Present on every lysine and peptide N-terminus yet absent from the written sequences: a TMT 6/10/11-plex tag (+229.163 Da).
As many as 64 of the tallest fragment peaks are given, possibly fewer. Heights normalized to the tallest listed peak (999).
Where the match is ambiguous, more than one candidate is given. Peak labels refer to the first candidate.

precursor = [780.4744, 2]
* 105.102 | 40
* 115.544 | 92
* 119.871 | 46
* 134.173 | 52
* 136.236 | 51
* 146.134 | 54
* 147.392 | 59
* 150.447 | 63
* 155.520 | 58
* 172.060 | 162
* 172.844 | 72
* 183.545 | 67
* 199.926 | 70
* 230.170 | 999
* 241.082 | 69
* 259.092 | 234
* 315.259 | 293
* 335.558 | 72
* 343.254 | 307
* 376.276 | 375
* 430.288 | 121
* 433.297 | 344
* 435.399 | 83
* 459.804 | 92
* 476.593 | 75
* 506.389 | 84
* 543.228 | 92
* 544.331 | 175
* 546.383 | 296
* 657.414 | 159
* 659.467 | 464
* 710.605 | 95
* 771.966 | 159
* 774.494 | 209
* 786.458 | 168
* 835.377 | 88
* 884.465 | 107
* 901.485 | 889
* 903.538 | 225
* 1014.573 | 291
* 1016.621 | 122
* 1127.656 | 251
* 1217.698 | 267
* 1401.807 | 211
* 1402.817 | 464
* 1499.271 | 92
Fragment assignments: 376.28 (y1) | 433.30 (y2) | 546.38 (y3) | 659.47 (y4) | 774.49 (y5) | 903.54 (y6) | 1016.62 (y7) | 1217.70 (y9) | 343.25 (b1) | 430.29 (b2) | 544.33 (b3) | 657.41 (b4) | 786.46 (b5) | 901.49 (b6) | 1014.57 (b7) | 1127.66 (b8) | 884.47 (b6-NH3) | 315.26 (a1) | 771.97 (prec-NH3++) | 230.17 (whole tag)
Peptide: LSNLEDILGK (almost certain)
Modifications: only the fixed ones
Elemental formula: C64[13C]8H124N14[15N]2O21
Calculated monoisotopic mass: 1558.9336 Da
Intensity explained: 70%
Species: Canis lupus
Precursor neutral mass: 1558.934 Da
Order not shown by the fragments: none

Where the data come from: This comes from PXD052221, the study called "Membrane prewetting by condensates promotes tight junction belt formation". Taxonomy: Canis lupus familiaris. The protease here was trypsin. Data acquired on Orbitrap Fusion Lumos.